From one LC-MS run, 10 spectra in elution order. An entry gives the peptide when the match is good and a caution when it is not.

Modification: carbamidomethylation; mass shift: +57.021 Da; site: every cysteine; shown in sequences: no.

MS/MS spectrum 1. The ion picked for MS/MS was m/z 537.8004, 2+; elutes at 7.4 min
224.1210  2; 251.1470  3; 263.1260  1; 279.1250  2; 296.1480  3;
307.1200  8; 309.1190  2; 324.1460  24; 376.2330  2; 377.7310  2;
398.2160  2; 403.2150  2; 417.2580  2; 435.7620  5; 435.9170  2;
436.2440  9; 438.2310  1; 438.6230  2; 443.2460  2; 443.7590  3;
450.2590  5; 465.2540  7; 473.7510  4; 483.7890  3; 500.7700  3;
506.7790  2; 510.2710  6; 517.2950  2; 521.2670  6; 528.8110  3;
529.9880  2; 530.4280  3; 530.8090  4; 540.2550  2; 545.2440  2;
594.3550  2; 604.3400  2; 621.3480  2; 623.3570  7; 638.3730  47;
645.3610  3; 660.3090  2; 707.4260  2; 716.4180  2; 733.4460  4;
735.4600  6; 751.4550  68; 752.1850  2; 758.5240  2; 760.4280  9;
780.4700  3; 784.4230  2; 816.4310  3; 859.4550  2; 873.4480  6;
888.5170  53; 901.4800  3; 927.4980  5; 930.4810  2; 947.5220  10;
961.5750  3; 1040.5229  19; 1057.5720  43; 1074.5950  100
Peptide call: WHLTHRPK
Match confidence: 90%
Formula: C50H75N17O10 | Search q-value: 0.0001
Labelled peaks:
224.1210  2 <?>; 251.1470  3 <?>; 263.1260  1 <?>; 279.1250  2 <?>; 296.1480  3 <a2>;
307.1200  8 <?>; 309.1190  2 <?>; 324.1460  24 <b2>; 376.2330  2 <y6^2>; 377.7310  2 <?>;
398.2160  2 <?>; 403.2150  2 <?>; 417.2580  2 <?>; 435.7620  5 <?>; 435.9170  2 <?>;
436.2440  9 <y7-NH3^2>; 438.2310  1 <?>; 438.6230  2 <?>; 443.2460  2 <?>; 443.7590  3 <?>;
450.2590  5 <?>; 465.2540  7 <?>; 473.7510  4 <?>; 483.7890  3 <?>; 500.7700  3 <?>;
506.7790  2 <?>; 510.2710  6 <?>; 517.2950  2 <?>; 521.2670  6 <?>; 528.8110  3 <?>;
529.9880  2 <?>; 530.4280  3 <?>; 530.8090  4 <?>; 540.2550  2 <?>; 545.2440  2 <?>;
594.3550  2 <?>; 604.3400  2 <?>; 621.3480  2 <y5-NH3>; 623.3570  7 <?>; 638.3730  47 <y5>;
645.3610  3 <?>; 660.3090  2 <?>; 707.4260  2 <?>; 716.4180  2 <?>; 733.4460  4 <y6-H2O>;
735.4600  6 <?>; 751.4550  68 <y6>; 752.1850  2 <?>; 758.5240  2 <?>; 760.4280  9 <?>;
780.4700  3 <?>; 784.4230  2 <?>; 816.4310  3 <?>; 859.4550  2 <?>; 873.4480  6 <?>;
888.5170  53 <y7>; 901.4800  3 <?>; 927.4980  5 <?>; 930.4810  2 <?>; 947.5220  10 <?>;
961.5750  3 <?>; 1040.5229  19 <?>; 1057.5720  43 <?>; 1074.5950  100 <precursor>

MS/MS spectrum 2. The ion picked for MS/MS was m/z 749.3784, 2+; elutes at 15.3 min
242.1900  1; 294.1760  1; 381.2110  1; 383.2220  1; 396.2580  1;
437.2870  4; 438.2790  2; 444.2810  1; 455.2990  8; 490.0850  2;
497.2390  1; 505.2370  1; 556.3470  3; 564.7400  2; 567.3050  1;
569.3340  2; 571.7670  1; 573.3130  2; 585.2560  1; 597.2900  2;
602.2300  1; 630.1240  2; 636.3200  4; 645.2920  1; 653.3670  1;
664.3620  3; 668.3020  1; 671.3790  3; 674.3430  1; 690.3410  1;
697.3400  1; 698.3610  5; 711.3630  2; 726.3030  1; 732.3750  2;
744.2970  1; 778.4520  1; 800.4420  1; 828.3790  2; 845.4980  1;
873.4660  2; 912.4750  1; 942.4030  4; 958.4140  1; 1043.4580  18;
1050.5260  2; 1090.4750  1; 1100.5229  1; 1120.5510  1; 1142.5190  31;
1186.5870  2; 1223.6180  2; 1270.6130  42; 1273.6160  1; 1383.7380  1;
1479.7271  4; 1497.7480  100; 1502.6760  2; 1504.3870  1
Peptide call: NLKVTDETTDSFK
Match confidence: 99%
Formula: C64H104N16O25 | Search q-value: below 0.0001
Labelled peaks:
242.1900  1 <?>; 294.1760  1 <y2>; 381.2110  1 <y3>; 383.2220  1 <?>; 396.2580  1 <?>;
437.2870  4 <b4-H2O>; 438.2790  2 <b4-NH3>; 444.2810  1 <?>; 455.2990  8 <b4>; 490.0850  2 <?>;
497.2390  1 <?>; 505.2370  1 <?>; 556.3470  3 <b5>; 564.7400  2 <?>; 567.3050  1 <?>;
569.3340  2 <?>; 571.7670  1 <y10^2>; 573.3130  2 <?>; 585.2560  1 <?>; 597.2900  2 <y5>;
602.2300  1 <?>; 630.1240  2 <?>; 636.3200  4 <?>; 645.2920  1 <?>; 653.3670  1 <b6-H2O>;
664.3620  3 <?>; 668.3020  1 <?>; 671.3790  3 <b6>; 674.3430  1 <?>; 690.3410  1 <?>;
697.3400  1 <?>; 698.3610  5 <?>; 711.3630  2 <?>; 726.3030  1 <?>; 732.3750  2 <?>;
744.2970  1 <?>; 778.4520  1 <?>; 800.4420  1 <?>; 828.3790  2 <?>; 845.4980  1 <?>;
873.4660  2 <?>; 912.4750  1 <?>; 942.4030  4 <y8>; 958.4140  1 <?>; 1043.4580  18 <y9>;
1050.5260  2 <?>; 1090.4750  1 <?>; 1100.5229  1 <b10-NH3>; 1120.5510  1 <?>; 1142.5190  31 <y10>;
1186.5870  2 <?>; 1223.6180  2 <?>; 1270.6130  42 <y11>; 1273.6160  1 <?>; 1383.7380  1 <?>;
1479.7271  4 <?>; 1497.7480  100 <precursor>; 1502.6760  2 <?>; 1504.3870  1 <?>

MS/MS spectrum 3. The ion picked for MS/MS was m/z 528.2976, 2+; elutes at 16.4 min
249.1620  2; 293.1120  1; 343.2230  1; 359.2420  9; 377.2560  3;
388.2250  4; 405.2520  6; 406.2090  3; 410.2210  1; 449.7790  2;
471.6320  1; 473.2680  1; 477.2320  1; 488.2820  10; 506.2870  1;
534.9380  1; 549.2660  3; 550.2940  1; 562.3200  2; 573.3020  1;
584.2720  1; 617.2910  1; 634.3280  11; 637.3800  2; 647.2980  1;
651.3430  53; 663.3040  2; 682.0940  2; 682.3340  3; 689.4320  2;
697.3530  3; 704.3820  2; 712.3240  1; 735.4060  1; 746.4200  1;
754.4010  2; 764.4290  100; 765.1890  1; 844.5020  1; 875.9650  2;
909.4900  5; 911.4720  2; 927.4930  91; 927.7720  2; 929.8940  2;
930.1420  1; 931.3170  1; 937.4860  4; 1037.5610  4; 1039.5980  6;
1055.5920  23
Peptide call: KYLYEIAR
Match confidence: 99%
Formula: C50H78N12O13 | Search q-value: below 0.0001
Labelled peaks:
249.1620  2 <?>; 293.1120  1 <int YE>; 343.2230  1 <?>; 359.2420  9 <y3>; 377.2560  3 <a3>;
388.2250  4 <b3-NH3>; 405.2520  6 <b3>; 406.2090  3 <?>; 410.2210  1 <?>; 449.7790  2 <?>;
471.6320  1 <?>; 473.2680  1 <?>; 477.2320  1 <int YEIA>; 488.2820  10 <y4>; 506.2870  1 <?>;
534.9380  1 <?>; 549.2660  3 <?>; 550.2940  1 <b4-H2O>; 562.3200  2 <?>; 573.3020  1 <?>;
584.2720  1 <?>; 617.2910  1 <?>; 634.3280  11 <y5-NH3>; 637.3800  2 <?>; 647.2980  1 <?>;
651.3430  53 <y5>; 663.3040  2 <?>; 682.0940  2 <?>; 682.3340  3 <?>; 689.4320  2 <?>;
697.3530  3 <b5>; 704.3820  2 <?>; 712.3240  1 <?>; 735.4060  1 <?>; 746.4200  1 <y6-H2O>;
754.4010  2 <?>; 764.4290  100 <y6>; 765.1890  1 <?>; 844.5020  1 <?>; 875.9650  2 <?>;
909.4900  5 <y7-H2O>; 911.4720  2 <?>; 927.4930  91 <y7>; 927.7720  2 <?>; 929.8940  2 <?>;
930.1420  1 <?>; 931.3170  1 <?>; 937.4860  4 <?>; 1037.5610  4 <?>; 1039.5980  6 <?>;
1055.5920  23 <precursor>

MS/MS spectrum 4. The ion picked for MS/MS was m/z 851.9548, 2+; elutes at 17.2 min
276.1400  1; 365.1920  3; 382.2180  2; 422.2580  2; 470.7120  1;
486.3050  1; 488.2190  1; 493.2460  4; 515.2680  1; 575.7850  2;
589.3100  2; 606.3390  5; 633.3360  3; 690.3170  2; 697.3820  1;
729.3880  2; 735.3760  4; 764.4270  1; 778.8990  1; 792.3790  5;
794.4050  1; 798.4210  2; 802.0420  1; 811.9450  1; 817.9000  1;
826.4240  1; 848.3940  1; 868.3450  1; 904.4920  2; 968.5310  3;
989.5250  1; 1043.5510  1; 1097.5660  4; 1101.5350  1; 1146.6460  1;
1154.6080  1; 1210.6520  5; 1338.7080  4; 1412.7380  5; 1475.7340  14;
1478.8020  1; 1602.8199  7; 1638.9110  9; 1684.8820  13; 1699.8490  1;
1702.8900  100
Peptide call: LNHQLEGLTFQM[+15.9949]KK
Match confidence: 99%
Formula: C75H123N21O22S | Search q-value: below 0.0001
Labelled peaks:
276.1400  1 <?>; 365.1920  3 <b3>; 382.2180  2 <?>; 422.2580  2 <?>; 470.7120  1 <?>;
486.3050  1 <y4-CH4SO>; 488.2190  1 <?>; 493.2460  4 <b4>; 515.2680  1 <?>; 575.7850  2 <?>;
589.3100  2 <b5-NH3>; 606.3390  5 <b5>; 633.3360  3 <?>; 690.3170  2 <?>; 697.3820  1 <y5>;
729.3880  2 <y12-H2O^2>; 735.3760  4 <b6>; 764.4270  1 <?>; 778.8990  1 <b13^2>; 792.3790  5 <?>;
794.4050  1 <?>; 798.4210  2 <y6>; 802.0420  1 <?>; 811.9450  1 <?>; 817.9000  1 <?>;
826.4240  1 <?>; 848.3940  1 <?>; 868.3450  1 <?>; 904.4920  2 <?>; 968.5310  3 <y8>;
989.5250  1 <?>; 1043.5510  1 <?>; 1097.5660  4 <y9>; 1101.5350  1 <?>; 1146.6460  1 <y10-CH4SO>;
1154.6080  1 <?>; 1210.6520  5 <y10>; 1338.7080  4 <y11>; 1412.7380  5 <?>; 1475.7340  14 <?>;
1478.8020  1 <?>; 1602.8199  7 <?>; 1638.9110  9 <?>; 1684.8820  13 <?>; 1699.8490  1 <?>;
1702.8900  100 <precursor>

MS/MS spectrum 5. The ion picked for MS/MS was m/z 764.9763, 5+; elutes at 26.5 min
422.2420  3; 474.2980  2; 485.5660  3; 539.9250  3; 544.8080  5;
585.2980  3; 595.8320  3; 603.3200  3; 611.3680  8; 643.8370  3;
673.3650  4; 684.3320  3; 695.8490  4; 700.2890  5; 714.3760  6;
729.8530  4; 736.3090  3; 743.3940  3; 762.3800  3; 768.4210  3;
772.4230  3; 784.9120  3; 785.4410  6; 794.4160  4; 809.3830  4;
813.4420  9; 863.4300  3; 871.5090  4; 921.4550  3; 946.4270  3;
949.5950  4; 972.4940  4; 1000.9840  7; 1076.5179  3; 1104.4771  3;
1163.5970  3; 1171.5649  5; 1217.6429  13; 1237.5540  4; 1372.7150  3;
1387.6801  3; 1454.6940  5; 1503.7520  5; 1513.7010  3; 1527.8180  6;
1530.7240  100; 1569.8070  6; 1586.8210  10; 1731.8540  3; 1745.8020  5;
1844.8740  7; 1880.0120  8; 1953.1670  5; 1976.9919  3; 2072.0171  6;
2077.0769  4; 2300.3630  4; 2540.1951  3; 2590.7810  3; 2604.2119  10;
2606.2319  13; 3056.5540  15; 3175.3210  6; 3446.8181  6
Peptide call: LSRDELVKFEPGQSYAGVVQYSHSQM[+15.9949]QEHVSLR
Match confidence: 90%
Formula: C166H258N48O54S | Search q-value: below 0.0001
Labelled peaks:
422.2420  3 <?>; 474.2980  2 <y4>; 485.5660  3 <y12^3>; 539.9250  3 <y13^3>; 544.8080  5 <b9^2>;
585.2980  3 <?>; 595.8320  3 <?>; 603.3200  3 <?>; 611.3680  8 <y5>; 643.8370  3 <?>;
673.3650  4 <?>; 684.3320  3 <y11^2>; 695.8490  4 <?>; 700.2890  5 <?>; 714.3760  6 <b6>;
729.8530  4 <?>; 736.3090  3 <?>; 743.3940  3 <?>; 762.3800  3 <?>; 768.4210  3 <?>;
772.4230  3 <?>; 784.9120  3 <b14-H2O^2>; 785.4410  6 <?>; 794.4160  4 <?>; 809.3830  4 <y13^2>;
813.4420  9 <b7>; 863.4300  3 <?>; 871.5090  4 <?>; 921.4550  3 <?>; 946.4270  3 <?>;
949.5950  4 <?>; 972.4940  4 <?>; 1000.9840  7 <y17^2>; 1076.5179  3 <?>; 1104.4771  3 <?>;
1163.5970  3 <?>; 1171.5649  5 <?>; 1217.6429  13 <b10>; 1237.5540  4 <?>; 1372.7150  3 <?>;
1387.6801  3 <?>; 1454.6940  5 <y12>; 1503.7520  5 <?>; 1513.7010  3 <?>; 1527.8180  6 <?>;
1530.7240  100 <?>; 1569.8070  6 <b14-NH3>; 1586.8210  10 <b14>; 1731.8540  3 <b15-H2O>; 1745.8020  5 <y14>;
1844.8740  7 <y15>; 1880.0120  8 <?>; 1953.1670  5 <?>; 1976.9919  3 <b18>; 2072.0171  6 <y18>;
2077.0769  4 <?>; 2300.3630  4 <?>; 2540.1951  3 <?>; 2590.7810  3 <?>; 2604.2119  10 <y23>;
2606.2319  13 <?>; 3056.5540  15 <?>; 3175.3210  6 <?>; 3446.8181  6 <?>

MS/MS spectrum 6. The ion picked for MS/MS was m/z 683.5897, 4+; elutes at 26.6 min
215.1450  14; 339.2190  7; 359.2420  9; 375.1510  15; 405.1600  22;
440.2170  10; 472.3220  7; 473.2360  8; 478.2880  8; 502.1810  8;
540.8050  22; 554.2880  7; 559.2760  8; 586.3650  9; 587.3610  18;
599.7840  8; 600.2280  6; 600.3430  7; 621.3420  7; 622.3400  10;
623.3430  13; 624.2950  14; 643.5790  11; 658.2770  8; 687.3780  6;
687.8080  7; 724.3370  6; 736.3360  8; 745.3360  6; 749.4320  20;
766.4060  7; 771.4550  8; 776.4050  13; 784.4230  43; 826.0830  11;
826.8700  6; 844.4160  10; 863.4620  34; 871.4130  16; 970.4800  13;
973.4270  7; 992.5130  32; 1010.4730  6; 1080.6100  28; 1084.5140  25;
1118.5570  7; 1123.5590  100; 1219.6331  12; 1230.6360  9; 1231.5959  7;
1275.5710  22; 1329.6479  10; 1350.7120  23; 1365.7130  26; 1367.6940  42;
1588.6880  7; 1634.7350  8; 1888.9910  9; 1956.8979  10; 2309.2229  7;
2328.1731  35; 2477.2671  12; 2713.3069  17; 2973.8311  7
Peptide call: CPFPSRPDNGFVNYPAKPTLYYK
Match confidence: 90%
Formula: C128H183N31O34S | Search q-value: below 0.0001
Labelled peaks:
215.1450  14 <?>; 339.2190  7 <?>; 359.2420  9 <?>; 375.1510  15 <?>; 405.1600  22 <b3>;
440.2170  10 <int LYY>; 472.3220  7 <?>; 473.2360  8 <y3>; 478.2880  8 <?>; 502.1810  8 <?>;
540.8050  22 <y9^2>; 554.2880  7 <y14^3>; 559.2760  8 <?>; 586.3650  9 <?>; 587.3610  18 <?>;
599.7840  8 <?>; 600.2280  6 <?>; 600.3430  7 <?>; 621.3420  7 <?>; 622.3400  10 <y10^2>;
623.3430  13 <?>; 624.2950  14 <?>; 643.5790  11 <y22^4>; 658.2770  8 <?>; 687.3780  6 <y5>;
687.8080  7 <b12^2>; 724.3370  6 <?>; 736.3360  8 <b13-NH3^2>; 745.3360  6 <b6>; 749.4320  20 <?>;
766.4060  7 <y6-H2O>; 771.4550  8 <?>; 776.4050  13 <y20^3>; 784.4230  43 <y6>; 826.0830  11 <?>;
826.8700  6 <?>; 844.4160  10 <?>; 863.4620  34 <?>; 871.4130  16 <?>; 970.4800  13 <?>;
973.4270  7 <?>; 992.5130  32 <?>; 1010.4730  6 <?>; 1080.6100  28 <y9>; 1084.5140  25 <?>;
1118.5570  7 <?>; 1123.5590  100 <?>; 1219.6331  12 <?>; 1230.6360  9 <?>; 1231.5959  7 <?>;
1275.5710  22 <b11>; 1329.6479  10 <?>; 1350.7120  23 <?>; 1365.7130  26 <?>; 1367.6940  42 <?>;
1588.6880  7 <?>; 1634.7350  8 <b14-NH3>; 1888.9910  9 <?>; 1956.8979  10 <?>; 2309.2229  7 <?>;
2328.1731  35 <?>; 2477.2671  12 <?>; 2713.3069  17 <?>; 2973.8311  7 <?>
Probably co-isolated: EIMENYNIALR/2 at m/z 683.35, with y3 359.2420, y4 472.3220, y5 586.3650, y6 749.4320, y8 992.5130, y9 1123.5590

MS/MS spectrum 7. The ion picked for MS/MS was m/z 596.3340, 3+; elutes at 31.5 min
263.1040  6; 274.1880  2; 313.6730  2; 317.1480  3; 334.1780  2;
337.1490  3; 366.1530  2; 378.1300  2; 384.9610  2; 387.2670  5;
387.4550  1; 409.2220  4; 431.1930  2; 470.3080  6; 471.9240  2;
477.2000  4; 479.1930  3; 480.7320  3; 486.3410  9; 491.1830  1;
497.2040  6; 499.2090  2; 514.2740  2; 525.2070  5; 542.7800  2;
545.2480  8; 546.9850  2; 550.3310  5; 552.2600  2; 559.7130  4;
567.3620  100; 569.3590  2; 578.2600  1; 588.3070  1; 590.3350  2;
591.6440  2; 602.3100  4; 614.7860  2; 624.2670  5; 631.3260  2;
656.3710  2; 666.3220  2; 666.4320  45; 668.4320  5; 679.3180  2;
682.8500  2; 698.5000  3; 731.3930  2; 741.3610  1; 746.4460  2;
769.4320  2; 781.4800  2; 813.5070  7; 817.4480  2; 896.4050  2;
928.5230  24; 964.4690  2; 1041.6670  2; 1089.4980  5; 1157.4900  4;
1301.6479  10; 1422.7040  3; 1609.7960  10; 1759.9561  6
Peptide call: NKRDTMVEDLVVLVR
Match confidence: 90%
Formula: C76H135N23O24S | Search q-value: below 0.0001
Labelled peaks:
263.1040  6 <?>; 274.1880  2 <y2>; 313.6730  2 <?>; 317.1480  3 <?>; 334.1780  2 <?>;
337.1490  3 <?>; 366.1530  2 <?>; 378.1300  2 <?>; 384.9610  2 <?>; 387.2670  5 <y3>;
387.4550  1 <?>; 409.2220  4 <?>; 431.1930  2 <?>; 470.3080  6 <?>; 471.9240  2 <?>;
477.2000  4 <?>; 479.1930  3 <?>; 480.7320  3 <?>; 486.3410  9 <y4>; 491.1830  1 <?>;
497.2040  6 <?>; 499.2090  2 <?>; 514.2740  2 <b4>; 525.2070  5 <?>; 542.7800  2 <?>;
545.2480  8 <b9^2>; 546.9850  2 <?>; 550.3310  5 <?>; 552.2600  2 <?>; 559.7130  4 <?>;
567.3620  100 <?>; 569.3590  2 <?>; 578.2600  1 <?>; 588.3070  1 <?>; 590.3350  2 <precursor-H2O^3>;
591.6440  2 <?>; 602.3100  4 <?>; 614.7860  2 <?>; 624.2670  5 <?>; 631.3260  2 <?>;
656.3710  2 <?>; 666.3220  2 <?>; 666.4320  45 <?>; 668.4320  5 <?>; 679.3180  2 <?>;
682.8500  2 <?>; 698.5000  3 <y6>; 731.3930  2 <?>; 741.3610  1 <?>; 746.4460  2 <?>;
769.4320  2 <?>; 781.4800  2 <?>; 813.5070  7 <y7>; 817.4480  2 <?>; 896.4050  2 <?>;
928.5230  24 <?>; 964.4690  2 <?>; 1041.6670  2 <?>; 1089.4980  5 <b9>; 1157.4900  4 <?>;
1301.6479  10 <b11>; 1422.7040  3 <?>; 1609.7960  10 <?>; 1759.9561  6 <?>
Probably co-isolated: DFDFVPPVVR/2 at m/z 595.81, with b2 263.1040, b3 378.1300, y4 470.3080, y5 567.3620, b5 624.2670, y6 666.4320, y8 928.5230

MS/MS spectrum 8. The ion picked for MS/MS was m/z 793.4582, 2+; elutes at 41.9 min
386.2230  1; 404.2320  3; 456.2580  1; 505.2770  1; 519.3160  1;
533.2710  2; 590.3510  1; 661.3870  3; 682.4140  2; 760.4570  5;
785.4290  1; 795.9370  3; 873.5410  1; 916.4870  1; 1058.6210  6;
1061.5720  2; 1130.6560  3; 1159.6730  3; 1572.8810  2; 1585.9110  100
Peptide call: ARLDLLLETWISR
Match confidence: 60%
Labelled peaks:
386.2230  1 <?>; 404.2320  3 <?>; 456.2580  1 <b4>; 505.2770  1 <?>; 519.3160  1 <?>;
533.2710  2 <?>; 590.3510  1 <?>; 661.3870  3 <?>; 682.4140  2 <b6>; 760.4570  5 <?>;
785.4290  1 <?>; 795.9370  3 <?>; 873.5410  1 <?>; 916.4870  1 <?>; 1058.6210  6 <?>;
1061.5720  2 <?>; 1130.6560  3 <y9>; 1159.6730  3 <?>; 1572.8810  2 <?>; 1585.9110  100 <precursor>

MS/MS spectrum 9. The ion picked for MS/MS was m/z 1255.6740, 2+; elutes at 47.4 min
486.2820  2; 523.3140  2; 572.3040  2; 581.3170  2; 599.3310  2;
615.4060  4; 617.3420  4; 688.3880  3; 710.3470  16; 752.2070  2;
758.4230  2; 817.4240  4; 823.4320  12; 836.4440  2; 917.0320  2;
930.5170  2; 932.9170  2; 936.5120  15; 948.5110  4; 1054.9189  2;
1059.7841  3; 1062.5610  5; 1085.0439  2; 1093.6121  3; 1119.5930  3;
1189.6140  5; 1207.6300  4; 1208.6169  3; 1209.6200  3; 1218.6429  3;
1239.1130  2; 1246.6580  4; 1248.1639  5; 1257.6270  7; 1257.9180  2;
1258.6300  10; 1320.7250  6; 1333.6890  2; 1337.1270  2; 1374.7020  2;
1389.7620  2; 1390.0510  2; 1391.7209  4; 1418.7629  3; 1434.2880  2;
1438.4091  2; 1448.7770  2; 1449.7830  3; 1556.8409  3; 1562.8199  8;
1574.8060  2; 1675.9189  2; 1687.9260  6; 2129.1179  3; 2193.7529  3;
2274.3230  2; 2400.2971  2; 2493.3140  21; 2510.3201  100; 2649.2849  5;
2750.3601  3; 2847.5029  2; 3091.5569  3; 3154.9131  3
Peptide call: ASLLTMAFLNGALDGVILGDYLSR
Match confidence: 90%
Formula: C113H184N28O34S | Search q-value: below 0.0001
Labelled peaks:
486.2820  2 <?>; 523.3140  2 <?>; 572.3040  2 <?>; 581.3170  2 <?>; 599.3310  2 <b6-H2O>;
615.4060  4 <?>; 617.3420  4 <b6>; 688.3880  3 <?>; 710.3470  16 <y6>; 752.2070  2 <?>;
758.4230  2 <?>; 817.4240  4 <b8-H2O>; 823.4320  12 <y7>; 836.4440  2 <?>; 917.0320  2 <?>;
930.5170  2 <b9-H2O>; 932.9170  2 <?>; 936.5120  15 <y8>; 948.5110  4 <b9>; 1054.9189  2 <?>;
1059.7841  3 <?>; 1062.5610  5 <b10>; 1085.0439  2 <?>; 1093.6121  3 <?>; 1119.5930  3 <b11>;
1189.6140  5 <y11-H2O>; 1207.6300  4 <y11>; 1208.6169  3 <?>; 1209.6200  3 <?>; 1218.6429  3 <?>;
1239.1130  2 <?>; 1246.6580  4 <precursor-H2O^2>; 1248.1639  5 <?>; 1257.6270  7 <?>; 1257.9180  2 <?>;
1258.6300  10 <?>; 1320.7250  6 <y12>; 1333.6890  2 <?>; 1337.1270  2 <?>; 1374.7020  2 <y13-NH3>;
1389.7620  2 <?>; 1390.0510  2 <?>; 1391.7209  4 <?>; 1418.7629  3 <b14>; 1434.2880  2 <?>;
1438.4091  2 <?>; 1448.7770  2 <y14>; 1449.7830  3 <y14 iso1>; 1556.8409  3 <b16-H2O>; 1562.8199  8 <y15>;
1574.8060  2 <b16>; 1675.9189  2 <y16>; 1687.9260  6 <b17>; 2129.1179  3 <?>; 2193.7529  3 <?>;
2274.3230  2 <?>; 2400.2971  2 <?>; 2493.3140  21 <?>; 2510.3201  100 <?>; 2649.2849  5 <?>;
2750.3601  3 <?>; 2847.5029  2 <?>; 3091.5569  3 <?>; 3154.9131  3 <?>

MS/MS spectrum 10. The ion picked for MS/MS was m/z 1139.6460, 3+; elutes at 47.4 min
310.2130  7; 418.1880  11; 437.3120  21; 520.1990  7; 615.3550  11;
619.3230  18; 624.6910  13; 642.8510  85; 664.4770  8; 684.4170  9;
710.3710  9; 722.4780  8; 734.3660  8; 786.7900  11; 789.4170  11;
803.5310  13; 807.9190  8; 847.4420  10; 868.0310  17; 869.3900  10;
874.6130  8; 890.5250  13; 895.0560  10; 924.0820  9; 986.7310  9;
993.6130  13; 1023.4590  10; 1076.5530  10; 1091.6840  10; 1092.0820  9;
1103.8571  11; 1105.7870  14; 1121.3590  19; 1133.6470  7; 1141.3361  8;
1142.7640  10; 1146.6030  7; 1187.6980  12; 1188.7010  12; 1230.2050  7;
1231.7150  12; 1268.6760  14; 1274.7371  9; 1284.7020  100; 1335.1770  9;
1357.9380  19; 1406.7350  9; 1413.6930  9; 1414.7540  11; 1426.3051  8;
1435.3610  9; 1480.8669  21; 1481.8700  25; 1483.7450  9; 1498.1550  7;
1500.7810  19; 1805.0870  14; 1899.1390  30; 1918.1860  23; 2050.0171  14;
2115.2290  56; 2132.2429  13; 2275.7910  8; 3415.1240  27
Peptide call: TLADLTLLDSPIKVPLLLSEPINIIDALEMR
Match confidence: 60%
Labelled peaks:
310.2130  7 <int VPL>; 418.1880  11 <?>; 437.3120  21 <int PLLL>; 520.1990  7 <?>; 615.3550  11 <?>;
619.3230  18 <y5>; 624.6910  13 <?>; 642.8510  85 <y11^2>; 664.4770  8 <?>; 684.4170  9 <?>;
710.3710  9 <?>; 722.4780  8 <?>; 734.3660  8 <?>; 786.7900  11 <?>; 789.4170  11 <?>;
803.5310  13 <?>; 807.9190  8 <?>; 847.4420  10 <y7>; 868.0310  17 <?>; 869.3900  10 <?>;
874.6130  8 <?>; 890.5250  13 <?>; 895.0560  10 <?>; 924.0820  9 <?>; 986.7310  9 <?>;
993.6130  13 <b19-H2O^2>; 1023.4590  10 <?>; 1076.5530  10 <?>; 1091.6840  10 <?>; 1092.0820  9 <?>;
1103.8571  11 <?>; 1105.7870  14 <?>; 1121.3590  19 <?>; 1133.6470  7 <precursor-H2O^3>; 1141.3361  8 <?>;
1142.7640  10 <?>; 1146.6030  7 <?>; 1187.6980  12 <y21^2>; 1188.7010  12 <?>; 1230.2050  7 <?>;
1231.7150  12 <?>; 1268.6760  14 <?>; 1274.7371  9 <?>; 1284.7020  100 <y11>; 1335.1770  9 <?>;
1357.9380  19 <?>; 1406.7350  9 <?>; 1413.6930  9 <?>; 1414.7540  11 <?>; 1426.3051  8 <?>;
1435.3610  9 <?>; 1480.8669  21 <b14>; 1481.8700  25 <b14 iso1>; 1483.7450  9 <y13-NH3>; 1498.1550  7 <?>;
1500.7810  19 <y13>; 1805.0870  14 <?>; 1899.1390  30 <b18-H2O>; 1918.1860  23 <?>; 2050.0171  14 <?>;
2115.2290  56 <b20-H2O>; 2132.2429  13 <?>; 2275.7910  8 <?>; 3415.1240  27 <?>

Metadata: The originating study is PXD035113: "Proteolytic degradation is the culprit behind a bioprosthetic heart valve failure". The origin of the sample is Homo sapiens. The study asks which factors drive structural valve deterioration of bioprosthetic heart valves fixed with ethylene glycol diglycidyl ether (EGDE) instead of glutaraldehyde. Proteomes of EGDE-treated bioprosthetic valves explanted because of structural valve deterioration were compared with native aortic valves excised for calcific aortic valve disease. The digestion used trypsin. Analysis was carried out on maXis.